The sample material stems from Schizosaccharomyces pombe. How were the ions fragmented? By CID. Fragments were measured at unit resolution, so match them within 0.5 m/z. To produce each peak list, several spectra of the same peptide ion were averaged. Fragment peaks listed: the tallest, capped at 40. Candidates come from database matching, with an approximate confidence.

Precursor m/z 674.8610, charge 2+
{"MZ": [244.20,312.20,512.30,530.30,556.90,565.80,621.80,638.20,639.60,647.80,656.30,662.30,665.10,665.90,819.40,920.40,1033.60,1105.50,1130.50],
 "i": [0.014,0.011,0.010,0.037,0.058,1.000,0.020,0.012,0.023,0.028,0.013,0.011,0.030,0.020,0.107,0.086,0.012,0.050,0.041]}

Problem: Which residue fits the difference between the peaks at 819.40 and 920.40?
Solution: The spacing comes out at 101.00. That corresponds to threonine (T), residue mass 101.05.

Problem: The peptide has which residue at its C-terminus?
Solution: The residue is lysine (K).

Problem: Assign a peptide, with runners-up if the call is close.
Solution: AFPITPDYTVPK (confidence 99%)

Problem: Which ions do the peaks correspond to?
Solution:
565.80 y10(2+)
819.40 y7
920.40 y8
556.90 y10-H2O(2+)
1105.50 b10
1130.50 y10
530.30 b5
639.60 y11(2+)
244.20 y2
512.30 b5-H2O